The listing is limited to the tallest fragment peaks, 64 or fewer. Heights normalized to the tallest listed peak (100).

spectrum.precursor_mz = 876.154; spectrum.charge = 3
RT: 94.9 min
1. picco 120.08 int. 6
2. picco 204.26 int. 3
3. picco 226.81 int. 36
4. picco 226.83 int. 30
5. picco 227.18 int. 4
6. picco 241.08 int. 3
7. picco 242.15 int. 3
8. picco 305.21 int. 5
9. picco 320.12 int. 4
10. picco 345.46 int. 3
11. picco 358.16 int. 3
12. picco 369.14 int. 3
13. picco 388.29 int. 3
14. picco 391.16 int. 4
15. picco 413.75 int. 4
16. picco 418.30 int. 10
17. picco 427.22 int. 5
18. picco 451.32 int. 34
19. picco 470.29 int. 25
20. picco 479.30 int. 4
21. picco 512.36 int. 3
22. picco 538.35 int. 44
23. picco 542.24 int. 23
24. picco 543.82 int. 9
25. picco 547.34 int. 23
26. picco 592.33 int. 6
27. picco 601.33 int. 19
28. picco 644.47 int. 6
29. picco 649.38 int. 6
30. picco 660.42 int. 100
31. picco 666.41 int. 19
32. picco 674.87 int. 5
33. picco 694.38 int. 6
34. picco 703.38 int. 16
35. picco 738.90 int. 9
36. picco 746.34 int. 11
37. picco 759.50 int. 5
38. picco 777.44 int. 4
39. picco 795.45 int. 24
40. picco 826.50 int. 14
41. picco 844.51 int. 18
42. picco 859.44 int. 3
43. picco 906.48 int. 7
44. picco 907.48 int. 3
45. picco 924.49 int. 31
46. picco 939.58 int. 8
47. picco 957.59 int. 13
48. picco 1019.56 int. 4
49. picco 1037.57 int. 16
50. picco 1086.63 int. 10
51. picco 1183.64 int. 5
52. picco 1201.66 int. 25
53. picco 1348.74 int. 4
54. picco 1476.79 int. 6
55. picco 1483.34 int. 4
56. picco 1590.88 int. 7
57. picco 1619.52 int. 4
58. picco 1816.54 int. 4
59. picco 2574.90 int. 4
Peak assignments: 120.08: Imm-F, 227.18: internal LL, 242.15: internal GAL, 305.21: cleaved tag, 320.12: internal DFG, 358.16: internal LQ[Deamidated]D, 391.16: internal DFGA, 418.30: b1, 427.22: internal ELPS, 451.32: y1, 538.35: y2, 542.24: internal PSLQ[Deamidated]D, 547.34: b2, 649.38: y3-NH3, 660.42: b3, 666.41: y3, 777.44: y4-H2O, 795.45: y4, 826.50: b5-H2O, 844.51: b5, 906.48: y5-H2O, 924.49: y5, 939.58: b6-H2O, 957.59: b6, 1019.56: y6-H2O, 1037.57: y6, 1086.63: b7, 1183.64: b8-H2O, 1201.66: b8, 1476.79: b11
Peptide: [TMTpro]-LELPSLQ[Deamidated]DFGALLEEQSK[TMTpro]
Posterior probability: 0.99
Could also be: nothing close
PTMs: a TMTpro tag on the N-terminus, deamidation on Q7 and a TMTpro tag on K18
Monoisotopic mass: 2625.4398 Da
Backbone bonds with an ion: 14 of 17
Observed mass: 2625.440 Da

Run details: Protease for the digest: trypsin. The mass spectrometer used for acquisition was Orbitrap Fusion Lumos.